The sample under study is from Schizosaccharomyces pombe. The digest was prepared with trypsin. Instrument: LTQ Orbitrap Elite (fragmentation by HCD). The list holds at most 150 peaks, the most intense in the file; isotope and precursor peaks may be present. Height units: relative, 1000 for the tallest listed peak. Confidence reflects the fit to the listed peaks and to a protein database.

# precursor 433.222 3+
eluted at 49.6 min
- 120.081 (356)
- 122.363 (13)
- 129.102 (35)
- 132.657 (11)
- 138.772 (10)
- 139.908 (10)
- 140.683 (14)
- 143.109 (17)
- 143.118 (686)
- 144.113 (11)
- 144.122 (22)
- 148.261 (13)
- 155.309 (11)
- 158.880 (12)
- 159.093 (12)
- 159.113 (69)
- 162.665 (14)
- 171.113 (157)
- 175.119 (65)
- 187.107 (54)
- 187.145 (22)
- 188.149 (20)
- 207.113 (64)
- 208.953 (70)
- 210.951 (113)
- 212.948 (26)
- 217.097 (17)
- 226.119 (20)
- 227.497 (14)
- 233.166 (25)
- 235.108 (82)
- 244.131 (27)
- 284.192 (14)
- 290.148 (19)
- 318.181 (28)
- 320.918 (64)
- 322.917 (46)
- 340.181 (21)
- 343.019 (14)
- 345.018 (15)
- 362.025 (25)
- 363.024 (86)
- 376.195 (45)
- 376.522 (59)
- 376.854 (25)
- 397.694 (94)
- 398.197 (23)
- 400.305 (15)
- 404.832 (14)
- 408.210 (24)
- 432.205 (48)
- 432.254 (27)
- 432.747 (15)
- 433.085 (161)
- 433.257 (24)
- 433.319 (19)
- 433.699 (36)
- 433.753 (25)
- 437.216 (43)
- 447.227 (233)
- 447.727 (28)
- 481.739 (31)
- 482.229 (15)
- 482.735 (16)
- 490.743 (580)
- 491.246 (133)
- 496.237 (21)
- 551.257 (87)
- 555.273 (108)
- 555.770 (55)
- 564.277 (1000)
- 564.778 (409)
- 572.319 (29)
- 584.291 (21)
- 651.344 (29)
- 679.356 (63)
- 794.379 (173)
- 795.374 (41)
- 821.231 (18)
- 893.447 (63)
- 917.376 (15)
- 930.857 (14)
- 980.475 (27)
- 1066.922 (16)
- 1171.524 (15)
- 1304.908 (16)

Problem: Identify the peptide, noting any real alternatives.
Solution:
#1 GLFSVDKNFDR, 0.99

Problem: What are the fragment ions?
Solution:
120.08: imm(F)
143.12: a2
144.12: a2 13C
159.11: internal-SV-CO
171.11: b2
175.12: y1
187.11: internal-SV
207.11: internal-FS-CO
217.10: internal-FS-H2O
235.11: internal-FS
244.13: internal-DK
290.15: y2
318.18: b3
340.18: y5++
376.52: y9+++
376.85: y9+++ 13C
397.69: y6++
398.20: y6++ 13C
437.22: y3
447.23: y7++
447.73: y7++ 13C
481.74: y8-H2O++
482.23: y8-NH3++
482.74: y8-NH3++ 13C
490.74: y8++
491.25: y8++ 13C
551.26: y4
555.27: y9-H2O++
555.77: y9-H2O++ 13C
564.28: y9++
564.78: y9++ 13C
679.36: y5
794.38: y6
893.45: y7
980.48: y8